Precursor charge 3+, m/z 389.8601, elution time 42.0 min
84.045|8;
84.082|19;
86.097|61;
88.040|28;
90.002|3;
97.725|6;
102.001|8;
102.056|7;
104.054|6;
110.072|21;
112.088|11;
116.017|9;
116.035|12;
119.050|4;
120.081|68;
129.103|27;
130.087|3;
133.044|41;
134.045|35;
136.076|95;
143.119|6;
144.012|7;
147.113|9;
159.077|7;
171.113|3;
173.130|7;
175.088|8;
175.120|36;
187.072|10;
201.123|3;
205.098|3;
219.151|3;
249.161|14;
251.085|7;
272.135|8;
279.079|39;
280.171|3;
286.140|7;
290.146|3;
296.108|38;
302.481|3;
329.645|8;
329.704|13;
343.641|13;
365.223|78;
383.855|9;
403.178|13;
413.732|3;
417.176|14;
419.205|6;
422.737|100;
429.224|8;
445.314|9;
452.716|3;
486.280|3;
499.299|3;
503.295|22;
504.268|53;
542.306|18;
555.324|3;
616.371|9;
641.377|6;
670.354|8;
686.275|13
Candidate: C(+57.02)YDAVIRDR (99%)
Modified residues: carbamidomethylation on C1 | Molecular formula: C48H78N16O16S | Calculated mass: 1166.5502 Da | Backbone bonds with an ion: 7 of 8 | Protein: Phospholipase A2-like central domain-containing protein (NEMVEDRAFT_v1g106450, A7S6H4) | Location: 53-61 | Organism: Nematostella vectensis | Neutral mass: 1166.558 Da | Residues the ladder does not order: I6-R7
Matched peaks:
ion	m/z
y1	175.120
y2	290.146
y4 2+	280.171
y5 2+	329.704
y6 2+	365.223
y7 2+	422.737
y8 2+	504.268
y2-H2O	272.135
y3-NH3	429.224
y4-NH3	542.306
y5-NH3	641.377
y7-H2O 2+	413.732
a1	133.044
a2	296.108
precursor-H2O 3+	383.855
internal-AV-CO	143.119
internal-DA-CO	159.077
internal-AV	171.113
internal-DA	187.072
internal-DAV	286.140
Imm-L/I	86.097
Imm-D	88.040
Imm-R-NH3	112.088
Imm-Y	136.076

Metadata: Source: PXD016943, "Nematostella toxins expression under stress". Biological source: Nematostella vectensis. The study asks how abiotic stress affects venom (toxin) production in the sea anemone Nematostella vectensis from populations along a latitudinal cline. For proteomics, female polyps from a Massachusetts and a North Carolina population were exposed to a combined stress (heat, salinity, UV) or kept at control conditions, and their proteomes were compared by label-free quantification, with control and stress samples run in pairs and technical triplicates. Sample conditions: material: whole polyps (3 females pooled); strain: North Carolina population; treatment: control (20 °C, normal conditions). Digestion was done with trypsin. The instrument in this experiment was Q Exactive; ions were fragmented by HCD.